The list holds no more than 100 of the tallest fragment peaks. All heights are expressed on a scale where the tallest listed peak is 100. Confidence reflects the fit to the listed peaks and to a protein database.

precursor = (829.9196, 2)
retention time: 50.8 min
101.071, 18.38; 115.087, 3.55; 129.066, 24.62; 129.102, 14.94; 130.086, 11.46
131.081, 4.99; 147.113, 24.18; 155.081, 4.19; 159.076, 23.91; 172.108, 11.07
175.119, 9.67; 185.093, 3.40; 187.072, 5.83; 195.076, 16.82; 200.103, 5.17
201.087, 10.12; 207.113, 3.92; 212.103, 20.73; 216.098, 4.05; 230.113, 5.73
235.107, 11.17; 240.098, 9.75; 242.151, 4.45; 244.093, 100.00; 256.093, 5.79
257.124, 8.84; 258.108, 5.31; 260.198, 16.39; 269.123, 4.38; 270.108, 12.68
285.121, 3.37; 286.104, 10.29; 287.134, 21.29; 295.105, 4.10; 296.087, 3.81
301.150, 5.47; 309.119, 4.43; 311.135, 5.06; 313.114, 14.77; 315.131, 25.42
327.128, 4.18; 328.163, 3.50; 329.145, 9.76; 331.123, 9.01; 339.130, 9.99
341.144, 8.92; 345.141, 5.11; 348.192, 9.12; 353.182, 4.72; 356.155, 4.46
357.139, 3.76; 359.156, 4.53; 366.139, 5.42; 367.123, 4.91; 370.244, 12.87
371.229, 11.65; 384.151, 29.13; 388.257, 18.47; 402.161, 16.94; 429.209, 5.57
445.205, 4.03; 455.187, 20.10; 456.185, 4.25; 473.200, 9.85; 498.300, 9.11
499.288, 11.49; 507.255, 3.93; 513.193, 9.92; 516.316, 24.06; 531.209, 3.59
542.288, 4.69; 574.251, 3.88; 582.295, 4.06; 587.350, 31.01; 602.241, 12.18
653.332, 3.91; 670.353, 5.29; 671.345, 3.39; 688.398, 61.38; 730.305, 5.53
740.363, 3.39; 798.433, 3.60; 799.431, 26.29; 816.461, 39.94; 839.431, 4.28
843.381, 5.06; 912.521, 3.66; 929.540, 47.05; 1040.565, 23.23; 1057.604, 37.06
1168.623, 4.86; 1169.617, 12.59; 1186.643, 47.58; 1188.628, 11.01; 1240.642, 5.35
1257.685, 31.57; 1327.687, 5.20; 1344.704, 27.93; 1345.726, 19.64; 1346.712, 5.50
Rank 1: AGDASAEQLQTAQQLK
Est. probability: 0.99
Lower-ranked matches: none
Mass error: -1.5 ppm; Intensity explained: 80%; Cleavages seen: 14 of 15; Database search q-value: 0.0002; Measured neutral mass: 1657.825 Da
Peak assignments: {"101.071": "a2", "129.066": "b2", "129.102": "y1-H2O", "130.086": "y1-NH3", "131.081": "int AS-CO", "147.113": "y1", "159.076": "int AS", "172.108": "int AQ-CO", "187.072": "int DA", "200.103": "int AQ", "201.087": "int AE", "212.103": "int QT-H2O", "216.098": "a3", "230.113": "int QT", "240.098": "int EQ-H2O", "242.151": "int QL", "244.093": "b3", "257.124": "int QQ", "258.108": "int EQ", "260.198": "y2", "287.134": "a4", "301.150": "int QTA", "311.135": "int AEQ-H2O", "315.131": "b4", "328.163": "int AQQ", "329.145": "int AEQ", "331.123": "int GDAS", "345.141": "int DASA", "359.156": "int ASAE", "370.244": "y3-H2O", "371.229": "y3-NH3", "384.151": "b5-H2O", "388.257": "y3", "402.161": "b5", "429.209": "int QTAQ", "445.205": "a6", "455.187": "b6-H2O", "473.200": "b6", "498.300": "y4-H2O", "499.288": "y4-NH3", "516.316": "y4", "574.251": "a7", "587.350": "y5", "602.241": "b7", "688.398": "y6", "730.305": "b8", "799.431": "y7-NH3", "816.461": "y7", "843.381": "b9", "912.521": "y8-NH3", "929.540": "y8", "1040.565": "y9-NH3", "1057.604": "y9", "1168.623": "y10-H2O", "1169.617": "y10-NH3", "1186.643": "y10", "1240.642": "y11-NH3", "1257.685": "y11", "1327.687": "y12-NH3", "1344.704": "y12"}

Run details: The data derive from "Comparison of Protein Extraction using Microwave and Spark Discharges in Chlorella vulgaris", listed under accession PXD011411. Sampled organism(s): Chlorella vulgaris. Conditions of this sample: material: whole cells; treatment: spark discharge; extract: pellet; time: directly processed. Cleaved with trypsin. Measured on Q Exactive (HCD).